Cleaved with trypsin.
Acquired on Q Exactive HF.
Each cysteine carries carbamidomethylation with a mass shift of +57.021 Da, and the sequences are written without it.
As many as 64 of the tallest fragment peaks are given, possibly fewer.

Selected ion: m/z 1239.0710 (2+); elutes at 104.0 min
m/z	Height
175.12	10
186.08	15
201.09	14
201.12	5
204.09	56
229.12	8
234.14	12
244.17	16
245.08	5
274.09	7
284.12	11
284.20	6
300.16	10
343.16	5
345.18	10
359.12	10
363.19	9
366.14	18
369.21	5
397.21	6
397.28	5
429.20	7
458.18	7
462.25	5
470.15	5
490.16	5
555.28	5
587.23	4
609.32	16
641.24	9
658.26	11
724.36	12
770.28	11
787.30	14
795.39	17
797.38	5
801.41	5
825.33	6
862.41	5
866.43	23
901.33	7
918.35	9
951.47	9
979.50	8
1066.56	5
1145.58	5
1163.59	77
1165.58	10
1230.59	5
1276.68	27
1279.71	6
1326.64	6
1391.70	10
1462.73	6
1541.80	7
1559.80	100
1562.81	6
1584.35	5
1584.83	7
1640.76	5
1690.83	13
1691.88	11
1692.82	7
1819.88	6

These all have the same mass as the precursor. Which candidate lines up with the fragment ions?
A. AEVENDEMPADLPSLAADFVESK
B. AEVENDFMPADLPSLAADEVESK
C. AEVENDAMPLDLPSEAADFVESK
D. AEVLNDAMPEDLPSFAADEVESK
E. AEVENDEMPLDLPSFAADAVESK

A, peptide AEVENDEMPADLPSLAADFVESK. A count of matched b and y ions gives 22 for A, 10 for B, 12 for C, 5 for D and 13 for E.

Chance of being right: 0.99
Interpreted peaks:
  234.14 y(2)
  363.19 y(3)
  462.25 y(4)
  609.32 y(5)
  724.36 y(6)
  795.39 y(7)
  866.43 y(8)
  979.50 y(9)
  1066.56 y(10)
  1163.59 y(11)
  1276.68 y(12)
  1391.70 y(13)
  1462.73 y(14)
  1559.80 y(15)
  1690.83 y(16)
  1819.88 y(17)
  201.09 b(2)
  300.16 b(3)
  429.20 b(4)
  658.26 b(6)
  787.30 b(7)
  918.35 b(8)
  345.18 y(3)-H2O
  1145.58 y(11)-H2O
  1541.80 y(15)-H2O
  641.24 b(6)-NH3
  770.28 b(7)-NH3
  901.33 b(8)-NH3
  201.12 internal-SL
  229.12 internal-EV
  245.08 internal-DE
  284.12 internal-PAD
  343.16 internal-VEN
  359.12 internal-END
  369.21 internal-PSLA
  397.21 internal-PADL
  490.16 internal-NDEM
  555.28 internal-PSLAAD